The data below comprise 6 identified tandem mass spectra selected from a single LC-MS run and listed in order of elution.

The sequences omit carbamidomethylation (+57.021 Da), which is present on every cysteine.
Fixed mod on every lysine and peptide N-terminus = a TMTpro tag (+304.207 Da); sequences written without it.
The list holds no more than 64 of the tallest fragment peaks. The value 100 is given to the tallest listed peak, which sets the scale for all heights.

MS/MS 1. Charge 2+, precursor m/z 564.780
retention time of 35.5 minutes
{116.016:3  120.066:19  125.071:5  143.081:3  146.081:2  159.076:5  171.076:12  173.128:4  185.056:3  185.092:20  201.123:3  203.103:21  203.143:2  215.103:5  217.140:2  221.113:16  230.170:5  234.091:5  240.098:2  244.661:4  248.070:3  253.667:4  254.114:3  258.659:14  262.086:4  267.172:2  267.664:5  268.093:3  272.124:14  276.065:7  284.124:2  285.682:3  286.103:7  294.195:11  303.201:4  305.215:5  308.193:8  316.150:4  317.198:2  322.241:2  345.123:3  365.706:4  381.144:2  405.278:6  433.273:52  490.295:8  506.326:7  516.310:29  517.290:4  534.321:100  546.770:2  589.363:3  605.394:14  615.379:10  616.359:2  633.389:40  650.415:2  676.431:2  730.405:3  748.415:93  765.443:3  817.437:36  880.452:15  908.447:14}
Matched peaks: 534.321 is b2 | 748.415 is b4 | 433.273 is b1 | 633.389 is b3 | 516.310 is b2-H2O | 203.103 is y2-H2O | 120.066 is y1 | 221.113 is y2 | 880.452 is a5 | 605.394 is a3 | 908.447 is b5 | 615.379 is b3-H2O | 506.326 is a2 | 276.065 is internal DC | 405.278 is a1 | 234.091 is internal CT-CO | 305.215 is cleaved tag | 215.103 is internal VD | 173.128 is internal TV-CO | 316.150 is internal TVD | 262.086 is internal CT | 517.290 is b2-NH3 | 201.123 is internal TV | 248.070 is internal DC-CO | 730.405 is b4-H2O | 616.359 is b3-NH3 | 381.144 is y3
Peptide candidates:
1. QTVDCTT | 0.99

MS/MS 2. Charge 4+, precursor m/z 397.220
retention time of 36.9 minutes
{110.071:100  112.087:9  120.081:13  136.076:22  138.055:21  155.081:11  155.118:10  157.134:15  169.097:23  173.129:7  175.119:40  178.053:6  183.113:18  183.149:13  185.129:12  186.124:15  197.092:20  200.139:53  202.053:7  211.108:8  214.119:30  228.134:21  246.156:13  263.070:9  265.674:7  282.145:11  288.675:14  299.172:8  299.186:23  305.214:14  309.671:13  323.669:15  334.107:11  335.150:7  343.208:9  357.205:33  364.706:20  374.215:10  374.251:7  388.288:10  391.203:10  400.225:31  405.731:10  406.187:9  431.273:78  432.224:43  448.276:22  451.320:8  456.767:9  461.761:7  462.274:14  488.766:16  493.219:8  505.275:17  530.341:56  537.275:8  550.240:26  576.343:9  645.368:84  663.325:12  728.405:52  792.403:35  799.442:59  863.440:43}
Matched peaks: 110.071 is Imm-H | 175.119 is y1 | 357.205 is b3++ | 550.240 is y5 | 305.214 is cleaved tag | 462.274 is b5++ | 288.675 is b2++ | 663.325 is y6 | 405.731 is b4++ | 576.343 is b2 | 112.087 is Imm-R-NH3 | 406.187 is y3 | 493.219 is y4 | 335.150 is y2
Peptide candidates:
1. DRHPLLGSACR | 0.99

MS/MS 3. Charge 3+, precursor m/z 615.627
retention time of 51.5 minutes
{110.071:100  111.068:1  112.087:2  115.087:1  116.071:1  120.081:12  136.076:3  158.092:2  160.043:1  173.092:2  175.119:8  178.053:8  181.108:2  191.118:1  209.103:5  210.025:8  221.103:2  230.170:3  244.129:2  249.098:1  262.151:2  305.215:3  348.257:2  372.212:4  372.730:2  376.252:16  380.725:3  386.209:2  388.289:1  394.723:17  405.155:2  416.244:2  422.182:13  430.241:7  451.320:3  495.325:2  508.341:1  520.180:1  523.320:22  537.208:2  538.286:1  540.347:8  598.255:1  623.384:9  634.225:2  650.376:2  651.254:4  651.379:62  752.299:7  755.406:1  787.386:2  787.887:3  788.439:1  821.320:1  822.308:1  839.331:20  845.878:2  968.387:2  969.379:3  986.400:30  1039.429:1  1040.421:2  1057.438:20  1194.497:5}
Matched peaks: 110.071 is Imm-H | 651.379 is b3 | 986.400 is y8 | 523.320 is b2 | 1057.438 is y9 | 839.331 is y7 | 394.723 is b4++ | 376.252 is b1 | 422.182 is y3 | 120.081 is Imm-F | 623.384 is a3 | 175.119 is y1 | 430.241 is b5++ | 752.299 is y6 | 1194.497 is y10 | 209.103 is internal HA | 651.254 is y5 | 305.215 is cleaved tag | 969.379 is y8-NH3 | 181.108 is internal HA-CO | 348.257 is a1 | 386.209 is b4-NH3++ | 495.325 is a2 | 968.387 is y8-H2O | 537.208 is y4 | 158.092 is y1-NH3 | 1040.421 is y9-NH3 | 405.155 is y3-NH3 | 112.087 is Imm-R-NH3 | 634.225 is y5-NH3 | 262.151 is y2 | 822.308 is y7-NH3 | 788.439 is b4 | 821.320 is y7-H2O | 1039.429 is y9-H2O | 520.180 is y4-NH3 | 538.286 is b7-H2O++
Peptide candidates:
1. AFQHAFSTNDCSR | 0.99

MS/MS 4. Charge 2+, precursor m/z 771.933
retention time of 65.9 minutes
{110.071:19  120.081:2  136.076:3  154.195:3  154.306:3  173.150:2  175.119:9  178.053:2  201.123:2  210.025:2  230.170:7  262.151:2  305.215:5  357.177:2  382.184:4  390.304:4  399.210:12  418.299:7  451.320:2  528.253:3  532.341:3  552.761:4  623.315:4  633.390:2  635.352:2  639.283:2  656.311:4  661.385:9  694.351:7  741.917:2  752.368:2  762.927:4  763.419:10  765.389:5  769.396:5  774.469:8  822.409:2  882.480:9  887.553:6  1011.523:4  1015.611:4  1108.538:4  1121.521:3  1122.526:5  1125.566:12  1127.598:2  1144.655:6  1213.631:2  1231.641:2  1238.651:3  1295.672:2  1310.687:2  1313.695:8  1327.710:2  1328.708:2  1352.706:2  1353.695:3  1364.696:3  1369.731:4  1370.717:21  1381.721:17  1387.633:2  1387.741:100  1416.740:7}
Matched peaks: 110.071 is Imm-H | 1125.566 is y9 | 399.210 is y3 | 763.419 is parent-NH3++ | 882.480 is y7 | 175.119 is y1 | 661.385 is b3 | 774.469 is b4 | 418.299 is b1 | 887.553 is b5 | 1144.655 is b7 | 305.215 is cleaved tag | 769.396 is y6 | 1015.611 is b6 | 656.311 is y5 | 1011.523 is y8 | 390.304 is a1 | 762.927 is parent-H2O++ | 1108.538 is y9-NH3 | 382.184 is y3-NH3 | 532.341 is b2 | 528.253 is y4 | 262.151 is y2 | 639.283 is y5-NH3 | 752.368 is y6-NH3 | 633.390 is a3 | 357.177 is internal NEL
Peptide candidates:
1. LNELLQEHSR | 0.99

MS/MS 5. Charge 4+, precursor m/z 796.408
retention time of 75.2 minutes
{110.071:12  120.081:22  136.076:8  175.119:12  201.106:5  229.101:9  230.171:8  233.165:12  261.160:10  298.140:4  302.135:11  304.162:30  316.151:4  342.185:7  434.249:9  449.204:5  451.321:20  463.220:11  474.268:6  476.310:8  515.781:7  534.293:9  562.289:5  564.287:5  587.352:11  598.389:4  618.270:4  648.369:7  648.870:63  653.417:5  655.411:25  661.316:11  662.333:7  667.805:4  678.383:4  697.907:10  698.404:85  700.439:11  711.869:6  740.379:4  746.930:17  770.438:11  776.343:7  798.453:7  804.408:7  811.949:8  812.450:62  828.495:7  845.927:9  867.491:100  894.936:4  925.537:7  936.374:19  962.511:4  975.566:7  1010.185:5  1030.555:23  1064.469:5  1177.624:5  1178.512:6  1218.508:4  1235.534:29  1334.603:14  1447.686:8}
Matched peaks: 120.081 is Imm-F | 175.119 is y1 | 110.071 is Imm-H | 700.439 is y6 | 587.352 is y5 | 845.927 is b12-H2O++ | 662.333 is b8++ | 828.495 is y7 | 804.408 is b11++ | 975.566 is y8 | 474.268 is y4 | 711.869 is b9++ | 1177.624 is y10 | 740.379 is b10++ | 962.511 is b5 | 678.383 is b3
Peptide candidates:
1. IMEFHHSHVGQTPAESDFQLLEVAR | 0.99

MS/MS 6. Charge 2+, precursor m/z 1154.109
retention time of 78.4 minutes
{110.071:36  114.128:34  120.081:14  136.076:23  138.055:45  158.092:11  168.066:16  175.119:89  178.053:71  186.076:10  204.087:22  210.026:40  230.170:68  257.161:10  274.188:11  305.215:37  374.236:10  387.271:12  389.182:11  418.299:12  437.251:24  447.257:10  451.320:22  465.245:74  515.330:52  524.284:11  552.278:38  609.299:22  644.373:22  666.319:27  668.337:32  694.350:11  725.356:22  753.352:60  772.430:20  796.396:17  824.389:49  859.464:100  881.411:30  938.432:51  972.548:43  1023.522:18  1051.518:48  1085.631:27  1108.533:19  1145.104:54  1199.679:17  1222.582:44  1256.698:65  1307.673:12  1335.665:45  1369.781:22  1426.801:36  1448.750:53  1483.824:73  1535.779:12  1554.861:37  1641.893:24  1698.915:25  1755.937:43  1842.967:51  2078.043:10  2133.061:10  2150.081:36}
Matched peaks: 859.464 is y7 | 175.119 is y1 | 465.245 is b1 | 1483.824 is y14 | 1256.698 is y11 | 753.352 is b5 | 1145.104 is parent-H2O++ | 1448.750 is b13 | 515.330 is y4 | 938.432 is b8 | 1842.967 is y19 | 824.389 is b6 | 1051.518 is b9 | 1335.665 is b12 | 1222.582 is b11 | 972.548 is y8 | 1755.937 is y18 | 552.278 is b2 | 305.215 is cleaved tag | 1554.861 is y15 | 1426.801 is y13 | 881.411 is b7 | 1085.631 is y9 | 666.319 is b4 | 1698.915 is y17 | 1641.893 is y16 | 437.251 is a1 | 644.373 is y5 | 1369.781 is y12 | 609.299 is b3 | 725.356 is a5 | 772.430 is y6 | 1108.533 is b10 | 1023.522 is a9 | 1199.679 is y10 | 796.396 is a6 | 387.271 is y3 | 1535.779 is b14 | 1307.673 is a12 | 274.188 is y2 | 524.284 is a2 | 158.092 is y1-NH3 | 257.161 is y2-NH3
Peptide candidates:
1. CSGGSAGGLGNLISQEQLVR | 0.99

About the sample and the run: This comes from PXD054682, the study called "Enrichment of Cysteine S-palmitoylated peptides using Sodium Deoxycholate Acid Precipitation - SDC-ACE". Organisms in this study: Acyrthosiphon pisum and Mus musculus. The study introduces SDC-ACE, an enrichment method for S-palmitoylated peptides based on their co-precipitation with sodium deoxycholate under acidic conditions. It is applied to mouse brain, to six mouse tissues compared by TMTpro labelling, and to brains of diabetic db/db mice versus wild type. Sample details: material: tissue membrane protein fraction (pooled TMT mix of six tissues); tmt channels: kidney, heart, brain, liver, brown adipose tissue, white adipose tissue (2 replicates each), tissue mixture; extract: SDC-ACE enriched de-palmitoylated peptides; method: TMTpro labelling, high pH RP fractionation, Orbitrap Exploris 480, HCD; fraction: high pH fraction 05. The digestion used trypsin. Fragmented by HCD.